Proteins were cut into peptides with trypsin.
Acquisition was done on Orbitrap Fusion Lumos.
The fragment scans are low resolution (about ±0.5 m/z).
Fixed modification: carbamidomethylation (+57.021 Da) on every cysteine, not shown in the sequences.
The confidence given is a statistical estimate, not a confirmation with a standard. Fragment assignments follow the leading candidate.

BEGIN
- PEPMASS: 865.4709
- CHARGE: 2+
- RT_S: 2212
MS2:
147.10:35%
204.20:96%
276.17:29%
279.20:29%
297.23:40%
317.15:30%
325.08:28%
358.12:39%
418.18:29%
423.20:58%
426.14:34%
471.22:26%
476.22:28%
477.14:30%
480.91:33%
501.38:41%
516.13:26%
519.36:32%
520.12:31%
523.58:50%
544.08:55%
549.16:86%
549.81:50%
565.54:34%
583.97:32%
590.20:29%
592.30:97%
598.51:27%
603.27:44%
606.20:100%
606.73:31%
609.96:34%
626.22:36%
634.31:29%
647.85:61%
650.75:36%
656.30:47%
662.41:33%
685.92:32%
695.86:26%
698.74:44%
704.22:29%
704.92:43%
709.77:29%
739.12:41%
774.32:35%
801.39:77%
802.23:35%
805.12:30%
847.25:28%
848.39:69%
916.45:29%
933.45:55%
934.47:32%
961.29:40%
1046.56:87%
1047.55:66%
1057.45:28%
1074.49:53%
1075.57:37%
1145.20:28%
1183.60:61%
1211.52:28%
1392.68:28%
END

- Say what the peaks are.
  y1	147.10
y2	204.20
y3	317.15
y4	418.18
y5	519.36
b4	549.16
y6	656.30
b6-NH3	774.32
b7	848.39
b8	961.29
b9-NH3	1057.45
b9	1074.49
b9 iso1	1075.57
b10	1211.52
y13-H2O	1392.68

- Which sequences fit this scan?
  1) YRNDKNGIIHTTIGK - 99%

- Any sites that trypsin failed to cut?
  2 (after R2 and K5).

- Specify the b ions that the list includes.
  b4, b7, b8, b9 and b10.